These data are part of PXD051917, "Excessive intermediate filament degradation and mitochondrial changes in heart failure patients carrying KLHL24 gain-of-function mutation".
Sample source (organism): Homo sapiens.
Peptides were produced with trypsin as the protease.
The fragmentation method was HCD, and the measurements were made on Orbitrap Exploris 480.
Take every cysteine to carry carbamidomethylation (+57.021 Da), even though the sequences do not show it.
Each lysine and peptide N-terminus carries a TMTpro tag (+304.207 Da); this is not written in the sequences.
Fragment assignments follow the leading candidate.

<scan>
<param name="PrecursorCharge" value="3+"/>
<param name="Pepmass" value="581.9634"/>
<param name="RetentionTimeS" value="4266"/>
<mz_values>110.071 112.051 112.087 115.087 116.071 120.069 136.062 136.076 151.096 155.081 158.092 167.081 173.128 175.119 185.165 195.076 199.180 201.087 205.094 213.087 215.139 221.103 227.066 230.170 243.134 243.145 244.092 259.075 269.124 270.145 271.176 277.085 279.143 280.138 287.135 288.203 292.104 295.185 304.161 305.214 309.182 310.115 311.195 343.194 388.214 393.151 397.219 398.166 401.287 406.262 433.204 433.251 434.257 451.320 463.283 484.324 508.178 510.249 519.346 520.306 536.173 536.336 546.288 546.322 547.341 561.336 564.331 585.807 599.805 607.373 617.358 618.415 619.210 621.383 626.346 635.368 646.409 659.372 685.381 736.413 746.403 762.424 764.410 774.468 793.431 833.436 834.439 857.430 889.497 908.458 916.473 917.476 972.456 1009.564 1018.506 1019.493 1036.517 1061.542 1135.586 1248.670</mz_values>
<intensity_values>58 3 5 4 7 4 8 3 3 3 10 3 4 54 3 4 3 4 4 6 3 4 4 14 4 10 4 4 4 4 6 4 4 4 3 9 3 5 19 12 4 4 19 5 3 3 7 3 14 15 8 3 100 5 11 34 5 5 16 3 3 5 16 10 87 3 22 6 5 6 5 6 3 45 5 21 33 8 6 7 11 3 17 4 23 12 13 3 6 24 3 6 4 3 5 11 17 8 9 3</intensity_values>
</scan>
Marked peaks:
175.119 y1+
304.161 y2+
433.204 y3+
546.288 y4+
659.372 y5+
746.403 y6+
833.436 y7+
406.262 b1+
463.283 b2+
564.331 b3+
635.368 b4+
764.410 b5+
158.092 y1-NH3+
287.135 y2-NH3+
916.473 y8-CH4SO+
546.322 b3-H2O+
617.358 b4-H2O+
536.336 a3+
607.373 a4+
736.413 a5+
112.087 imm. R-NH3
305.214 tag ion
Top candidate: TGTAEM(ox)SSILEER
Certainty: firm
Modified residues: oxidation on M6 | Formula: C65[13C]7H123N17[15N]2O28S | Calculated monoisotopic mass: 1742.8681 Da | Share of listed intensity explained: 26% | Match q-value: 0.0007 | Source protein: ATP synthase F(1) complex subunit alpha, mitochondrial (ATP5F1A, P25705) | Observed mass: 1742.868 Da | Residues the ladder does not order: none